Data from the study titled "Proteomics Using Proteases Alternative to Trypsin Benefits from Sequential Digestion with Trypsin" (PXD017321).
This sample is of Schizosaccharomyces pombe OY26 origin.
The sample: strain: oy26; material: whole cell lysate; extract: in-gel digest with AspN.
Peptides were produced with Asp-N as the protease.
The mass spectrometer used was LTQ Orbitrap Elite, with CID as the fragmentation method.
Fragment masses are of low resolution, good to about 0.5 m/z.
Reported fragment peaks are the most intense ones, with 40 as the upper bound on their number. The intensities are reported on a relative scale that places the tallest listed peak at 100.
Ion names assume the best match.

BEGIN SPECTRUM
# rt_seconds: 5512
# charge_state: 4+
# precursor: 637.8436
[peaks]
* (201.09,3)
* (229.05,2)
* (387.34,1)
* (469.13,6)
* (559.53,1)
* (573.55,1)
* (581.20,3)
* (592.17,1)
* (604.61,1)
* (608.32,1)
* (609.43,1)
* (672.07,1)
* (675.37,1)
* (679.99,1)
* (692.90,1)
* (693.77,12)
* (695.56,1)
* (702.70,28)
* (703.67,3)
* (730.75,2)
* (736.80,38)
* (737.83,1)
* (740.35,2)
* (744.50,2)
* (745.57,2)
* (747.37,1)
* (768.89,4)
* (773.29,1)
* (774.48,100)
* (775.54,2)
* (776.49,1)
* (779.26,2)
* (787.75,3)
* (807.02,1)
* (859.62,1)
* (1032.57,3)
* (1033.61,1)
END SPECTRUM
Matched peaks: 702.70 (y12^2+); 787.75 (y14^2+ +GI); 736.80 (y20^3+); 774.48 (y21^3+ +L); 1032.57 (b10); 201.09 (a2); 1033.61 (b10 isotope)
Ranked matches:
1) DLLEYAAAKGIPVTQTTKKPWSM [0.90]
Modified residues: none
Calculated monoisotopic mass: 2547.3407 Da
Mass error: +1.8 ppm
Explained intensity: 74%
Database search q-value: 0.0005
Observed mass: 2547.345 Da